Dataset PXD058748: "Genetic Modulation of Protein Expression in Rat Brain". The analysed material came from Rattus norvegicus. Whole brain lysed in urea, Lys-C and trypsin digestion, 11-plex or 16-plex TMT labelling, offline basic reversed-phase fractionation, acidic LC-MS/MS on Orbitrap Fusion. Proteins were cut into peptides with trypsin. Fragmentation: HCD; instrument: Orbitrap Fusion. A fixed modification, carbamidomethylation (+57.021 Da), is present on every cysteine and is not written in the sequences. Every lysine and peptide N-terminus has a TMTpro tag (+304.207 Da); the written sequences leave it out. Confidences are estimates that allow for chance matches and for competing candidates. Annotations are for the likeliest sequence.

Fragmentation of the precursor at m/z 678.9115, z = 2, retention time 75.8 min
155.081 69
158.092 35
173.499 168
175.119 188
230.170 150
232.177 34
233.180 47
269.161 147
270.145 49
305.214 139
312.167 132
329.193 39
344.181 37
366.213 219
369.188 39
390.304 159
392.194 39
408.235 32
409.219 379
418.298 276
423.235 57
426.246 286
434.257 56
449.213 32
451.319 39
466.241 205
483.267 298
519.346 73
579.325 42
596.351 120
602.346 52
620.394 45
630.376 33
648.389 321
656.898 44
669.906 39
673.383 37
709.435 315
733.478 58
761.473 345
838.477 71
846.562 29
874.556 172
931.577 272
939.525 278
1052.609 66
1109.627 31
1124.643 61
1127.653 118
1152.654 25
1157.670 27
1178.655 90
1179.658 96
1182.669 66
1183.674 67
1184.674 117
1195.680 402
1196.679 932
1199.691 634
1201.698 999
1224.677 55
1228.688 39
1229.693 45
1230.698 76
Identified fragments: 175.119 (y1 +R) | 329.193 (y3 +PG) | 426.246 (y4 +P) | 483.267 (y5 +G) | 596.351 (y6 +L) | 709.435 (y7 +L) | 838.477 (y8 +E) | 939.525 (y9 +T) | 418.298 (b1 +L) | 519.346 (b2 +T) | 648.389 (b3 +E) | 761.473 (b4 +L) | 874.556 (b5 +L) | 931.577 (b6 +G) | 158.092 (y1-NH3) | 312.167 (y3-NH3) | 408.235 (y4-H2O) | 409.219 (y4-NH3) | 466.241 (y5-NH3) | 579.325 (y6-NH3) | 630.376 (b3-H2O) | 390.304 (a1) | 620.394 (a3) | 733.478 (a4) | 846.562 (a5) | 669.906 (parent-H2O++) | 155.081 (internal-GP) | 344.181 (internal-TEL) | 305.214 (tag ion)
Rank 1: LTELLGPPGR (prob. 99%)
Mods: only the fixed ones
Chemical formula: C55[13C]7H106N14[15N]2O17
Calculated monoisotopic mass: 1355.8097 Da
Mass error: -1.0 ppm
Matched intensity: 47%
Bonds covered: 8 of 9
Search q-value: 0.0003
Neutral mass: 1355.808 Da